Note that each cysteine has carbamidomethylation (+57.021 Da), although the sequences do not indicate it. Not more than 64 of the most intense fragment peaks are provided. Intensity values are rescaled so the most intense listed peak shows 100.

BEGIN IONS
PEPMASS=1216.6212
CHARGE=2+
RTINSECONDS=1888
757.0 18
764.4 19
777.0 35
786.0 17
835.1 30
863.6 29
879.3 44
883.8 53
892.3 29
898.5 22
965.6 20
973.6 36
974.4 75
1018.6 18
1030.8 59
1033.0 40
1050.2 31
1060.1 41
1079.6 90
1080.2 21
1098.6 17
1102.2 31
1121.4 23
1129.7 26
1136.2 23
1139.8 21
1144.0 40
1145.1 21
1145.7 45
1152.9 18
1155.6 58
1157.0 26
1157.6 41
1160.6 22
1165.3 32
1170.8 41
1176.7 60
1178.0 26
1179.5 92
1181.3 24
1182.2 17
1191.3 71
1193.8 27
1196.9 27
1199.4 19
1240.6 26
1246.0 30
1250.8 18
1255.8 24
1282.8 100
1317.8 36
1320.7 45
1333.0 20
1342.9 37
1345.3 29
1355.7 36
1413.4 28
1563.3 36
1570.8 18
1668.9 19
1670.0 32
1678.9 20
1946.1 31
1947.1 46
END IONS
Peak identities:
  764.4 y6
  863.6 y7
  1320.7 y11
  1282.8 b12
  1668.9 b15
  835.1 b15++
  1946.1 b17
  973.6 b17++
  1079.6 b19++
  1129.7 y20-H2O++
Top candidate: RVIDFLSGHSAVTWVNYPDQK, highly likely, 90%
Molecular formula: C111H166N30O32
Calculated monoisotopic mass: 2431.2284 Da
Error: -0.2 ppm
Bond coverage: 6 of 20
Residues the ladder does not order: R1-S10, A11-V12, T13-W14, N16-Y17, P18-D19, Q20-K21

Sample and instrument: Taxonomy: Eubacterium limosum. Experimental condition: strain: ATCC 8486; material: cells; medium: defined medium with 50 mM proline betaine; treatment: growth substrate proline betaine. The sample was digested using trypsin. Instrument: Orbitrap Fusion. Fragment masses are of low resolution, good to about 0.5 m/z.